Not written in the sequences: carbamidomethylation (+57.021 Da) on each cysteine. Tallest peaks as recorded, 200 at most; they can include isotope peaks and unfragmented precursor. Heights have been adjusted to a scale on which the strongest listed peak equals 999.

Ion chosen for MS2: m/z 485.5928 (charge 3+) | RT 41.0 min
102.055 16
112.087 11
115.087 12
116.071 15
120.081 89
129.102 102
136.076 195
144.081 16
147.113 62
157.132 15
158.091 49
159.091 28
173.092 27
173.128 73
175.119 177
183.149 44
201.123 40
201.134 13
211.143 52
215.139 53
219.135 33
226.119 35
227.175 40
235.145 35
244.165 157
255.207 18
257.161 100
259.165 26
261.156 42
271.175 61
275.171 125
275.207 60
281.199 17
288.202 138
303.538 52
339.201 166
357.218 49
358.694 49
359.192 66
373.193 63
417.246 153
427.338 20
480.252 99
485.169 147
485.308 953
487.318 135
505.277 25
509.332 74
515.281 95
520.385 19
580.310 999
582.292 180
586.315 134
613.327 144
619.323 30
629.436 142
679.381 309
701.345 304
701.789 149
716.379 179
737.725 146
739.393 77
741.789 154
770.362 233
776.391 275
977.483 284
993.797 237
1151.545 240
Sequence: KNALEGYVYELR (confident)
Mods: none; Molecular formula: C66H103N17O20; Monoisotopic mass: 1453.7565 Da; Matched intensity: 31%; Bond coverage: 6 of 11; Taxon: Chlamydomonas reinhardtii; Neutral mass: 1453.757 Da; Residues the ladder does not order: K1-G6
Peak labels:
  175.119 y1+ +R
  288.202 y2+ +L
  417.246 y3+ +E
  580.310 y4+ +Y
  679.381 y5+ +V
  613.327 b6+
  776.391 b7+ +Y
  158.091 y1-NH3+
  271.175 y2-NH3+
  226.119 b2-NH3+
  102.055 imm E
  112.087 imm R-NH3
  136.076 imm Y

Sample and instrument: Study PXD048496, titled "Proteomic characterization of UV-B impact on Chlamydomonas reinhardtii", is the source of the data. Biological source: Chlamydomonas reinhardtii. Sample details: material: cells, membrane-enriched pellet; treatment: control (UV-B blocked); time: 16 h; medium: High Salt Medium. Protein cleavage by trypsin. Instrument = Q Exactive HF.